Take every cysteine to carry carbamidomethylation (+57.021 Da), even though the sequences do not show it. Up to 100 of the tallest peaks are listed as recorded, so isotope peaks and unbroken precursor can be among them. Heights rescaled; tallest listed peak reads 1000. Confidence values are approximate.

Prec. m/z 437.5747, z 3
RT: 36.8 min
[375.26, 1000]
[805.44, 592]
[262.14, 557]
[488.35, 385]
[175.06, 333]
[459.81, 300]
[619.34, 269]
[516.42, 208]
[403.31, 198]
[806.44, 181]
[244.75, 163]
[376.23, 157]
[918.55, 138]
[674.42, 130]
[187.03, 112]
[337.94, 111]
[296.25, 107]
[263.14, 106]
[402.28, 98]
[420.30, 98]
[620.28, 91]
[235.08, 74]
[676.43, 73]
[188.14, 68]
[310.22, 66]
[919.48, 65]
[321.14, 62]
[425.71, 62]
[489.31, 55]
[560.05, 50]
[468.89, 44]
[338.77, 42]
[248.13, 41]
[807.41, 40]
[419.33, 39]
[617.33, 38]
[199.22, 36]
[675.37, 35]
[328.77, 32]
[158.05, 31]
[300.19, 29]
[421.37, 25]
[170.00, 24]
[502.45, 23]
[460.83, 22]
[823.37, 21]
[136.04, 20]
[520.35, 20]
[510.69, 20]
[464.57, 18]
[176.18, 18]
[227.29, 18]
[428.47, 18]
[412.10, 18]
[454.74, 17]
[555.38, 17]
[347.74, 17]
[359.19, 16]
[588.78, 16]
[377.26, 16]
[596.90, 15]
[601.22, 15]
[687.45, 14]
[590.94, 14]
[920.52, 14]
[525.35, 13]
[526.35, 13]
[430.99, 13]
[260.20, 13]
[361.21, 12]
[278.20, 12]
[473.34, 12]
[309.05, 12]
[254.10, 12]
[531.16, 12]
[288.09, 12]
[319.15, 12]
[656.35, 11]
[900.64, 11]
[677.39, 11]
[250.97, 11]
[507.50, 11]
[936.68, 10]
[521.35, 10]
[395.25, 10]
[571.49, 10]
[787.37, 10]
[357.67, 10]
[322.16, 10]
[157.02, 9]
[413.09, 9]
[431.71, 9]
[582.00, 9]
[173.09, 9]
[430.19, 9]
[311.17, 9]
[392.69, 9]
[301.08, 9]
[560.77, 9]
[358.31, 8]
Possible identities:
#1 EGIHTVGELISR 99%
PTMs: none; Formula: C56H95N17O19; Share of listed intensity explained: 65%; Backbone bonds with an ion: 8 of 11; Species: Cutibacterium granulosum
Peak annotations: y3+ at 375.26, y2+ at 262.14, y4+ at 488.35, y1+ at 175.06, b9-H2O++ at 459.81, b6-H2O+ at 619.34, b10-H2O++ at 516.42, b8-H2O++ at 403.31, y4++ at 244.75, y3+ isotope at 376.23, b9-H2O+ at 918.55, y6+ at 674.42, b2+ at 187.03, y6++ or y9+++ at 337.94, b6-H2O+ isotope at 620.28, b7-H2O+ at 676.43, b6-H2O++ at 310.22, b9-H2O+ isotope at 919.48, y4+ isotope at 489.31, b9++ at 468.89, y5+ at 617.33, y6+ isotope at 675.37, y6-H2O++ at 328.77, y1-NH3+ at 158.05, b3+ at 300.19, b8+ at 823.37, b7-H2O+ isotope at 677.39

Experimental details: The sample analysed here came from Cutibacterium granulosum DSM 20700. The protein sample was treated with trypsin for digestion. Spectra were acquired by CID fragmentation; the instrument was Orbitrap Fusion Lumos. Expect fragment mass errors of up to 0.5 m/z.